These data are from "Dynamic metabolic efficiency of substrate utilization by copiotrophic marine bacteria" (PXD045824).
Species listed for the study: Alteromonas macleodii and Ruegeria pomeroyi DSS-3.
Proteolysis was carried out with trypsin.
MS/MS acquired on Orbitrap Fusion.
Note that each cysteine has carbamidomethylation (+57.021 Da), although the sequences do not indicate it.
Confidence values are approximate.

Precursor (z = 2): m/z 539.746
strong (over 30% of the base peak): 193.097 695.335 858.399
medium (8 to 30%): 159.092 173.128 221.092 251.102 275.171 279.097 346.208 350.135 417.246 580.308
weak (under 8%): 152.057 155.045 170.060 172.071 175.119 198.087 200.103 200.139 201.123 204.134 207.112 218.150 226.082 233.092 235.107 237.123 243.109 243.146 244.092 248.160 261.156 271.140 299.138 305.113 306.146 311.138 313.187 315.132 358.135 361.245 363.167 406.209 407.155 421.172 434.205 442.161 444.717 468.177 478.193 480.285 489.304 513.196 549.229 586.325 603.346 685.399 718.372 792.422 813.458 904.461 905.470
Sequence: GYYDYAAGAK (99%)
Modifications: none | Formula: C50H67N11O16 | Calculated monoisotopic mass: 1077.4767 Da | Explained intensity: 70% | Protein match: Enoyl-CoA hydratase/isomerase/3-hydroxyacyl-CoA dehydrogenase (SPO0772, Q5LVD0) | Protein positions: 563-572 | Taxon: Ruegeria pomeroyi | Precursor neutral mass: 1077.477 Da | Residues whose order the peaks leave open: G1-Y2, A9-K10
Annotated peaks:
193.097 a2+
200.103 int. AAG
200.139 y2-H2O+
201.123 y2-NH3+
207.112 int. YA-CO
218.150 y2+
221.092 b2+
235.107 int. YA
251.102 int. YD-CO
271.140 int. AAGA
275.171 y3+
279.097 int. YD
306.146 int. YAA
346.208 y4+
350.135 int. DYA
363.167 int. YAAG
417.246 y5+
421.172 int. DYAA
442.161 int. YYD
513.196 int. YDYA
580.308 y6+
695.335 y7+
858.399 y8+